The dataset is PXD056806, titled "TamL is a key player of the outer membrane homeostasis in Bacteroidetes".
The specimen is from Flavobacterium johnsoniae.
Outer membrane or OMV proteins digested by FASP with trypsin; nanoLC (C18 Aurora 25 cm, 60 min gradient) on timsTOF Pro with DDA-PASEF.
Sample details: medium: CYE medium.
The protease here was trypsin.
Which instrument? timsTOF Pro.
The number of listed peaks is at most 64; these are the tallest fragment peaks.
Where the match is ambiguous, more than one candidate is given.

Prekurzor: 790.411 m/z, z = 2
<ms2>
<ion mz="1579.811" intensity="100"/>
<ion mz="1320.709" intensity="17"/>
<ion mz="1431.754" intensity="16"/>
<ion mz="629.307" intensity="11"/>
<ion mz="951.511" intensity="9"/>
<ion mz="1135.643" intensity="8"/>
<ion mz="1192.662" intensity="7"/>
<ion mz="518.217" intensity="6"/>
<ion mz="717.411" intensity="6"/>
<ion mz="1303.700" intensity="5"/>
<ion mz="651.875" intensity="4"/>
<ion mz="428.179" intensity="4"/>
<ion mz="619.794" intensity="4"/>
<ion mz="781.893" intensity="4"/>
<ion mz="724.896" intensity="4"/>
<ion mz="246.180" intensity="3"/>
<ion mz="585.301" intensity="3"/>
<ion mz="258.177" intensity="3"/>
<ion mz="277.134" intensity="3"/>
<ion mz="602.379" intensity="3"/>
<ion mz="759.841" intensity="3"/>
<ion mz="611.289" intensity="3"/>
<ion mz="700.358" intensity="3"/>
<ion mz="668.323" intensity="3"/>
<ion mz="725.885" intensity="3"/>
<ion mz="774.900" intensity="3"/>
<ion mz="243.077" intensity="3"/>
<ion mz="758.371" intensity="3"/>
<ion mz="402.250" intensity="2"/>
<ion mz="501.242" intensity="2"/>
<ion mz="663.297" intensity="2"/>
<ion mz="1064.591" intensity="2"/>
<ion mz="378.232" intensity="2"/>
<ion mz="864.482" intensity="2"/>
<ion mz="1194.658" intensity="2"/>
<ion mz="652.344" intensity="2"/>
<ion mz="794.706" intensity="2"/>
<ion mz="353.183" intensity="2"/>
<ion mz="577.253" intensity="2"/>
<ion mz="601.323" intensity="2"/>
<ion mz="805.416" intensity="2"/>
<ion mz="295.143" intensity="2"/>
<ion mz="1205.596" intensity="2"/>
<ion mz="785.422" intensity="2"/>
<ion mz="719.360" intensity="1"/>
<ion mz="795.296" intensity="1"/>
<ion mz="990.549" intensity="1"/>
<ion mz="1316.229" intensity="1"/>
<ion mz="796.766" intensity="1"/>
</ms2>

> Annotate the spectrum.
246.180: y2 +VK | 602.379: y5 +KVE | 717.411: y6 +D | 864.482: y7 +F | 951.511: y8 +S | 1064.591: y9 +I | 1135.643: y10 +A | 1192.662: y11 +G | 1320.709: y12 +Q | 724.896: y13²⁺ +Q | 629.307: b6 | 1205.596: b11 | 1303.700: y12-NH3 | 652.344: y12-NH3²⁺ | 1431.754: y13-NH3 | 243.077: b2-NH3 | 611.289: b6-H2O | 781.893: precursor-NH3²⁺ | 1579.811: precursor

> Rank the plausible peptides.
  MQQGAISFDKVEVK (99%)

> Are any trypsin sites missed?
Missed after K10; count 1.